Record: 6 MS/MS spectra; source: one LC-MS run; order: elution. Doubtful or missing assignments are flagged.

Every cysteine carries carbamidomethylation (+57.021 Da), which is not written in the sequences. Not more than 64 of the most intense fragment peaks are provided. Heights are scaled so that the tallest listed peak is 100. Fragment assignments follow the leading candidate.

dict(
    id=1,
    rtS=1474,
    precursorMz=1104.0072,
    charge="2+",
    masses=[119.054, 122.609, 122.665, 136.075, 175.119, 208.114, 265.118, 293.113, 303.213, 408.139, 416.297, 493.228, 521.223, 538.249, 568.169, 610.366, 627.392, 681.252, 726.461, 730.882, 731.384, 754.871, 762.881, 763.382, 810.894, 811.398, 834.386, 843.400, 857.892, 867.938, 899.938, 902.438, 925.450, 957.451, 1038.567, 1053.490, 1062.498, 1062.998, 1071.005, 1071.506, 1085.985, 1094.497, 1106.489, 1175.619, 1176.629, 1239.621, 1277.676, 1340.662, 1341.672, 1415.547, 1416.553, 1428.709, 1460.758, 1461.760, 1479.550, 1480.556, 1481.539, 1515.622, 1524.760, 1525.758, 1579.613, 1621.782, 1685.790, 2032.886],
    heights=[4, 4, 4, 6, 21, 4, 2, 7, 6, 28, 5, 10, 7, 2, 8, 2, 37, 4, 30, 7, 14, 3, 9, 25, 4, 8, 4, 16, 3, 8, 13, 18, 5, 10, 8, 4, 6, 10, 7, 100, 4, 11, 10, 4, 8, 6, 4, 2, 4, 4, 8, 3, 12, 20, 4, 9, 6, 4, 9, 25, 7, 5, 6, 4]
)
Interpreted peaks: y1 +R at 175.12 | y2 +K at 303.21 | y3 +I at 416.30 | y5 +PN at 627.39 | y6 +V at 726.46 | y11 at 1341.67 | y12 +S at 1428.71 | y13 +P at 1525.76 | y13²⁺ at 763.38 | y14 +C at 1685.79 | y14²⁺ at 843.40 | y15²⁺ +I at 899.94 | y16²⁺ +D at 957.45 | b2 +YE at 293.11 | b3 +D at 408.14 | b4 +I at 521.22 | b5 +C at 681.25 | b12 at 1480.56 | b13 +V at 1579.61 | y5-NH3 at 610.37 | y13-CH4SO at 1461.76 | y13-CH4SO²⁺ at 731.38 | y13-NH3²⁺ at 754.87 | y14-CH4SO at 1621.78 | y14-CH4SO²⁺ at 811.40 | y14-H2O²⁺ at 834.39 | y15-CH4SO²⁺ at 867.94 | y16-CH4SO²⁺ at 925.45 | b12-CH4SO at 1416.55 | b13-CH4SO at 1515.62 | a2 at 265.12 | a4 at 493.23 | precursor-CH4SO²⁺ at 1071.51 | precursor-H2O²⁺ at 1094.50 | imm(Y) at 136.08
Ranked matches:
1. YEDICPSTHN[+0.9840]M[+15.9949]DVPNIKR via the M+1 peak	0.75
2. YEDICPSTHNM[+15.9949]DVPNIKR via the M+2 peak	0.15
Either deamidation, or the instrument picked a heavier isotope.

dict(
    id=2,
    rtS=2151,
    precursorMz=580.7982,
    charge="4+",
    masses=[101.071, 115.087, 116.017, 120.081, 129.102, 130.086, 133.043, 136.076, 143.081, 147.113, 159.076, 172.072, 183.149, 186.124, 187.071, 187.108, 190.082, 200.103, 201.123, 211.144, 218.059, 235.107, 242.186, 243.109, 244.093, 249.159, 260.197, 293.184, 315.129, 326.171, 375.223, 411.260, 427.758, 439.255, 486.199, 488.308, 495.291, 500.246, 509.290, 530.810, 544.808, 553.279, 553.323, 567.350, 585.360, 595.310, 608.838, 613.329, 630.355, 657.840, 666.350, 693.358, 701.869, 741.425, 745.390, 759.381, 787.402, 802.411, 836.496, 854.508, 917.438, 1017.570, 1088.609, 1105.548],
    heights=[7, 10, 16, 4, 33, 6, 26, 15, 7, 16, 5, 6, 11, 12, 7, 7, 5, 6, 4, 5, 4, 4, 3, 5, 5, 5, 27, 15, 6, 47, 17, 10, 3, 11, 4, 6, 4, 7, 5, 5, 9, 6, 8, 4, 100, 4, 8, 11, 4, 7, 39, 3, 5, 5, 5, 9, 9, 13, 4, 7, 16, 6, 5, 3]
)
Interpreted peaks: y1 +K at 147.11 | y2 +I at 260.20 | y3 +D at 375.22 | y4 +I at 488.31 | y5 +P at 585.36 | y5²⁺ at 293.18 | y6 +C at 745.39 | y7 +G at 802.41 | y8 +D at 917.44 | b2 +AA at 143.08 | b3 +G at 200.10 | b6 +KGD at 500.25 | b7 +L at 613.33 | b8 +K at 741.43 | b9 +L at 854.51 | b9²⁺ at 427.76 | b10 +Y at 1017.57 | b10²⁺ at 509.29 | b11 +A at 1088.61 | b11²⁺ at 544.81 | b12²⁺ +Q at 608.84 | b13²⁺ +D at 666.35 | b14²⁺ +A at 701.87 | b15²⁺ +D at 759.38 | y1-H2O at 129.10 | y1-NH3 at 130.09 | y2-H2O at 242.19 | y5-H2O at 567.35 | b9-H2O at 836.50 | b13-NH3²⁺ at 657.84 | b14-NH3²⁺ at 693.36 | a2 at 115.09 | internal DA-CO at 159.08 | internal PI-CO at 183.15 | internal GK at 186.12 | internal DA at 187.07 | internal PI at 211.14 | internal GC at 218.06 | internal YA at 235.11 | internal QD at 244.09 | internal AQD at 315.13 | internal PID at 326.17 | internal PIDI at 439.26 | internal CPID at 486.20 | imm(Q) at 101.07 | imm(C(cam)) at 133.04 | imm(Y) at 136.08
Ranked matches:
1. AAGKGDLKLYAQDADGCPIDIK via the M+1 peak	0.99
Theoretical neutral mass: 2318.1576 Da; From protein: Filamin-C (FLNC, Q14315)

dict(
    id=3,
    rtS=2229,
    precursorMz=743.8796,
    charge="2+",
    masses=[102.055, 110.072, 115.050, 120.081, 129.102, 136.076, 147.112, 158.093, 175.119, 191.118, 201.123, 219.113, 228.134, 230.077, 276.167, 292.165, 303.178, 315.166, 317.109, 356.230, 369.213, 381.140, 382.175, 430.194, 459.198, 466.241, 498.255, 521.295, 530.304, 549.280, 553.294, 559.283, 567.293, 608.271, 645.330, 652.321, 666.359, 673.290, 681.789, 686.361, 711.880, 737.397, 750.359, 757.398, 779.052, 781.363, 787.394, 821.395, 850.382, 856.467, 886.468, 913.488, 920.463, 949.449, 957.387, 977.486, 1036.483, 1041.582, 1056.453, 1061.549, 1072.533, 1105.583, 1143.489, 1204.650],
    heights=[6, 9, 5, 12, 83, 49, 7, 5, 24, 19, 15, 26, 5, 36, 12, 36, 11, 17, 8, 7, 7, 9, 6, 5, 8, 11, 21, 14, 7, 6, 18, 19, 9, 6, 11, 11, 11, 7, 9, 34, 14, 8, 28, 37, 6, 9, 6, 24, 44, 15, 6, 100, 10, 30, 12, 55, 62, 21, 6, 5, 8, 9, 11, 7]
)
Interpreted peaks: y1 +R at 175.12 | y5 at 750.36 | y6 +A at 821.40 | y7 +V at 920.46 | y8 +G at 977.49 | y9 +K at 1105.58 | y9²⁺ at 553.29 | b2 +AF at 219.11 | b3 +Y at 382.18 | b5 +KG at 567.29 | b6 +V at 666.36 | b7 +A at 737.40 | y1-NH3 at 158.09 | y5-CH4SO at 686.36 | y6-CH4SO at 757.40 | y7-CH4SO at 856.47 | y8-CH4SO at 913.49 | y9-CH4SO at 1041.58 | y9-CH4SO²⁺ at 521.30 | y10-CH4SO at 1204.65 | b5-H2O at 549.28 | a2 at 191.12 | precursor-CH4SO²⁺ at 711.88 | internal GVA at 228.13 | internal KGVA at 356.23 | imm(F) at 120.08 | imm(Y) at 136.08
Ranked matches:
1. AFYKGVAPLW[+31.9898]M[+15.9949]R	0.85
Theoretical neutral mass: 1485.7439 Da; Precursor error: +0.5 ppm; From protein: Solute carrier family 25 member 3 (SLC25A3, Q00325)

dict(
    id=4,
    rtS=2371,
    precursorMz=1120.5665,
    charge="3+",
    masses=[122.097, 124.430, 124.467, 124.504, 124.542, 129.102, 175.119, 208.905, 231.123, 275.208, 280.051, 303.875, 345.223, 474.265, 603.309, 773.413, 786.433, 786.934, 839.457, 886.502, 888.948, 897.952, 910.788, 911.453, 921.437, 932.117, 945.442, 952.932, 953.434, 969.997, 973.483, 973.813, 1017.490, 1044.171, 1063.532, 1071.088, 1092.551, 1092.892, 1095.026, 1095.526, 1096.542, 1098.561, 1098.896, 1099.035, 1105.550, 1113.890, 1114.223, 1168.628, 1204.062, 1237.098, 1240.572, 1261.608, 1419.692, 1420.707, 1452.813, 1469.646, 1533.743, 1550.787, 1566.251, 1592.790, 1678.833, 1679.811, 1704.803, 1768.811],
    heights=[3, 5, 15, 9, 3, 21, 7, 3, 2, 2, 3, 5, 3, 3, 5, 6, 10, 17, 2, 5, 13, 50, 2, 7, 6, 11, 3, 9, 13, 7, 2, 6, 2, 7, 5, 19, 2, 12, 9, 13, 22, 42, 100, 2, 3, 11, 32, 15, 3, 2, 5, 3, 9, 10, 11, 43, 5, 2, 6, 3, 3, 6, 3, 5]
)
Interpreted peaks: y1 +R at 175.12 | y3 +AV at 345.22 | y4 +E at 474.27 | y5 +E at 603.31 | y7 +AV at 773.41 | y8 +I at 886.50 | y12 at 1419.69 | y13 +N at 1533.74 | y16²⁺ +HSM[+15.9949] at 952.93 | y19²⁺ +GVK at 1095.03 | b11 at 1168.63 | b14 +GVK at 1452.81 | b15-H2O²⁺ at 786.43 | b15-NH3²⁺ at 786.93 | precursor-NH3³⁺ at 1113.89 | precursor²⁺ at 1678.83 | y16²⁺ isotope at 953.43 | y19²⁺ isotope at 1095.53 | precursor-NH3³⁺ isotope at 1114.22 | y12 isotope at 1420.71
Ranked matches:
1. VKPDRTGVVTDGVKHSM[+15.9949]NPFCEIAVEEAVR via the M+3 peak	0.90
Theoretical neutral mass: 3355.6653 Da; From protein: Electron transfer flavoprotein subunit beta (ETFB, P38117)

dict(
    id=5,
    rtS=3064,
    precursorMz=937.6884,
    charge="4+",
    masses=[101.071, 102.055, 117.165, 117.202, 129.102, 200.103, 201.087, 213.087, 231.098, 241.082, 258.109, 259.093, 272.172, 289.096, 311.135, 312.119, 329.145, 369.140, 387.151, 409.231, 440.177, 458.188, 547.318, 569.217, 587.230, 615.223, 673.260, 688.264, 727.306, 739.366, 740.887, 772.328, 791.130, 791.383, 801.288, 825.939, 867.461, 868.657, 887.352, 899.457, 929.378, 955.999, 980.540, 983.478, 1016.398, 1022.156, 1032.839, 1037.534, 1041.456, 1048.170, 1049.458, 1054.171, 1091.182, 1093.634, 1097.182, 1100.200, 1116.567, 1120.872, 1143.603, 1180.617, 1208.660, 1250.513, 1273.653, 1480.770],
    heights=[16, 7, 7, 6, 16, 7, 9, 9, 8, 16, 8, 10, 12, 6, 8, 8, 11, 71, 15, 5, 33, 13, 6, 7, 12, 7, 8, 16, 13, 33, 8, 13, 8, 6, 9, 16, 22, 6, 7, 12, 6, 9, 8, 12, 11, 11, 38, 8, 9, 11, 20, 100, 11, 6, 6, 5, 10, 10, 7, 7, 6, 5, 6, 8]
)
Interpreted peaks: y2 +PR at 272.17 | y3 +H at 409.23 | y6 +GLC at 739.37 | y7 +K at 867.46 | y8 +L at 980.54 | y9 +L at 1093.63 | y9²⁺ at 547.32 | y10 +D at 1208.66 | y13 +NSA at 1480.77 | y13²⁺ at 740.89 | y15²⁺ +GL at 825.94 | y16²⁺ +M[+15.9949] at 899.46 | y17²⁺ +L at 956.00 | y18²⁺ +Y at 1037.53 | y20²⁺ +SA at 1116.57 | y21²⁺ +K at 1180.62 | y23²⁺ +AD at 1273.65 | y27³⁺ at 983.48 | y29³⁺ +PD at 1054.17 | y30³⁺ +E at 1097.18 | y31³⁺ +A at 1120.87 | b2 +EE at 259.09 | b3 +Q at 387.15 | b4 +A at 458.19 | b5 +E at 587.23 | b2-H2O at 241.08 | b3-H2O at 369.14 | b4-H2O at 440.18 | b5-H2O at 569.22 | a1 at 102.06 | a2 at 231.10 | internal QA at 200.10 | internal AE at 201.09 | internal PD at 213.09 | internal EQ at 258.11 | internal EQA-H2O at 311.14 | internal EQA at 329.15 | internal PDGTED at 615.22 | imm(Q) at 101.07
Ranked matches:
1. EEQAEPDGTEDADKSAYLM[+15.9949]GLNSADLLKGLCHPR via the M+1 peak	0.99
Theoretical neutral mass: 3745.7200 Da; From protein: Myosin-6 (MYH6, P13533)

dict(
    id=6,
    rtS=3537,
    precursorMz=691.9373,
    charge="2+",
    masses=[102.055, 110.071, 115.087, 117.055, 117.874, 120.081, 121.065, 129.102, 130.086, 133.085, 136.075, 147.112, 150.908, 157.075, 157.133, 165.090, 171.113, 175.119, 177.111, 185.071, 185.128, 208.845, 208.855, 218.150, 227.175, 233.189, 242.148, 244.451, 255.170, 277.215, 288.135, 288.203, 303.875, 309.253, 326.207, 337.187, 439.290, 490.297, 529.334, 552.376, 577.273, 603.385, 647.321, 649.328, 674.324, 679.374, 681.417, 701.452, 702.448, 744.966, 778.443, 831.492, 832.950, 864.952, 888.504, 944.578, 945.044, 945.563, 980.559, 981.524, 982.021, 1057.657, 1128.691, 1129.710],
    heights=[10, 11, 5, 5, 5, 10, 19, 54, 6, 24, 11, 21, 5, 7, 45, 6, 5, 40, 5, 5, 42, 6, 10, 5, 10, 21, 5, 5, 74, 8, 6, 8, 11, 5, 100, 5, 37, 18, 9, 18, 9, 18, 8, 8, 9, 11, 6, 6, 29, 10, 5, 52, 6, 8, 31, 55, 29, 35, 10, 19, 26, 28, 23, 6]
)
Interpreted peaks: y1 +K at 147.11 | y4 +SQK at 490.30 | y5 +L at 603.39 | y6 +V at 702.45 | y7 +E at 831.49 | y8 +L at 944.58 | y9 +L at 1057.66 | y9²⁺ at 529.33 | y10 +A at 1128.69 | b2 +[+27.9949]-LI at 255.17 | b3 +A at 326.21 | b4 +L at 439.29 | b5 +L at 552.38 | b6 +E at 681.42 | y1-H2O at 129.10 | y1-NH3 at 130.09 | a2 at 227.18 | internal IA-CO at 157.13 | internal IA at 185.13 | imm(E) at 102.06
Ranked matches:
1. [+27.9949]-LIALLEVLSQKK	0.85
Theoretical neutral mass: 1381.8545 Da; Precursor error: +4.0 ppm; From protein: Filamin-A (FLNA, P21333)

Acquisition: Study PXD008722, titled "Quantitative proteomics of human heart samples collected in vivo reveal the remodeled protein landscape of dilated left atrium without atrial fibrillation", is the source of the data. Source species: Homo sapiens. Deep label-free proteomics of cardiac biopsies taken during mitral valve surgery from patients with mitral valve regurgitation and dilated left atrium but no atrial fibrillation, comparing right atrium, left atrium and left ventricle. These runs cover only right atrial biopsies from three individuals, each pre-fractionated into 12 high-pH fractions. Sample conditions: material: right atrium biopsy; clinical group: mitral valve regurgitation; fraction: 8. The protein sample was treated with trypsin for digestion. MS/MS on Q Exactive, fragmentation by HCD.